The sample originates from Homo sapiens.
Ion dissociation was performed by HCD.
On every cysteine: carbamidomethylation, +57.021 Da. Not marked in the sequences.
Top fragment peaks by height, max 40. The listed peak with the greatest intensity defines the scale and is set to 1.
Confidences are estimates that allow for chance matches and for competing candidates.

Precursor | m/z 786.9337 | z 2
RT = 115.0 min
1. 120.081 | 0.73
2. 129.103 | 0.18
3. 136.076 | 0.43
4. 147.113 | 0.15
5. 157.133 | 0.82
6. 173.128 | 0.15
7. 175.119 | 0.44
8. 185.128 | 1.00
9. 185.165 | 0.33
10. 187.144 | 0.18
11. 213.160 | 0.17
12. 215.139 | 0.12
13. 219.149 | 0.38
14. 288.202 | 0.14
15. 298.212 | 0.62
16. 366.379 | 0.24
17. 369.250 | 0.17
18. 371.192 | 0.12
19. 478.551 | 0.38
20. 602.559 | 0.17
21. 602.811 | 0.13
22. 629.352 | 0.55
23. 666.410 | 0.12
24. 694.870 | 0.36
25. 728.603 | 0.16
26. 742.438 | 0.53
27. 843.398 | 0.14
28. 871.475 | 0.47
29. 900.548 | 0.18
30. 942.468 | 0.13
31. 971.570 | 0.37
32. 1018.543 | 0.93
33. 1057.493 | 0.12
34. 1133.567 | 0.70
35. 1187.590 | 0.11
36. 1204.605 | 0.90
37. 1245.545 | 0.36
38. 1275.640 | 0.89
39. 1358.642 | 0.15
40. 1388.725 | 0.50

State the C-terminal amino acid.
Arginine, symbol R.

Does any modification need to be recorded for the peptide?
No, none.

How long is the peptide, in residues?
It has 14 residues.

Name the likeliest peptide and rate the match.
AILAADFEIGHFLR
How sure: confident

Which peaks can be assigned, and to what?
120.08 = F immonium | 157.13 = a(2) | 175.12 = y(1) | 185.13 = b(2) | 288.20 = y(2) | 298.21 = b(3) | 369.25 = b(4) | 371.19 = internal LAAD | 602.81 = y(10)²⁺ | 629.35 = y(5) | 694.87 = y(12)²⁺ | 742.44 = y(6) | 871.48 = y(7) | 1018.54 = y(8) | 1133.57 = y(9) | 1187.59 = y(10)-NH3 | 1204.61 = y(10) | 1275.64 = y(11) | 1388.73 = y(12)

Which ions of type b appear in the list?
b2, b3 and b4.

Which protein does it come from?
Nucleosome assembly protein 1-like 1 (NAP1L1, P55209), residues 318 to 331.